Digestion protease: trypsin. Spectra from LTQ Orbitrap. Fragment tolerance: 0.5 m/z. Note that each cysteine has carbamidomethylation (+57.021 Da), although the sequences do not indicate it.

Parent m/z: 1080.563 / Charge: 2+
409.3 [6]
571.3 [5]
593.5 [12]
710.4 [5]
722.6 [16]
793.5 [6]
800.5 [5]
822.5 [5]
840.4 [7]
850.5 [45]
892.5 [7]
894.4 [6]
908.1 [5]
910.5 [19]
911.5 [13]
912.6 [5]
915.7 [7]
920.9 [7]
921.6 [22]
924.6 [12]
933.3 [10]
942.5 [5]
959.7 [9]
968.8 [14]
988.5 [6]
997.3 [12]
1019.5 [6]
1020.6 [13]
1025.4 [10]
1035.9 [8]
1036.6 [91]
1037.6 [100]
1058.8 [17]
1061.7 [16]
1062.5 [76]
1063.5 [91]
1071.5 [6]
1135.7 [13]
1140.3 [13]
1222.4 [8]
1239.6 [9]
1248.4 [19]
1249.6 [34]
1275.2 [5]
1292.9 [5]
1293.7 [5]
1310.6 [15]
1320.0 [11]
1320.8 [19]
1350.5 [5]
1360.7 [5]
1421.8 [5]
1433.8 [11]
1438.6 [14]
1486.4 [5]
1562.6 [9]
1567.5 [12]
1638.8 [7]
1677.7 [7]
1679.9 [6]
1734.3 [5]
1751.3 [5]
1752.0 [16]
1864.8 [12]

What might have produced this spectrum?
ALINADELANDVAGAEALLDR(+6.02)
Certainty: 0.99

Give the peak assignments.
850.5  y8+
1249.6  y12+
921.6  y9+
1320.8  y13+
1752.0  b18+
722.6  y6+
1310.6  b13+
1438.6  b15+
1135.7  y11+
1020.6  y10+
1140.3  b11+
1864.8  b19+
1567.5  b16+
593.5  y5+
1433.8  y14+
1025.4  b10+
1562.6  y15+
1239.6  b12+
840.4  b8+
1677.7  y16+
1638.8  b17+
894.4  b9-NH3+
409.3  y3+
988.5  y19++
793.5  y7+
1071.5  precursor-H2O++
710.4  b7-NH3+
1421.8  b15-NH3+
1350.5  b14-NH3+
822.5  b8-H2O+

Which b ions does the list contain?
b8, b10, b11, b12, b13, b15, b16, b17, b18 and b19.

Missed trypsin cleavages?
The peptide contains none.

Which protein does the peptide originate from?
Spectrin alpha chain, non-erythrocytic 1 (Sptan1, P16546), residues 382 to 402.

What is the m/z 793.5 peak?
m/z 793.5 is labelled y7+, which refers to the last 7 residues (AEALLDR), charge 1+.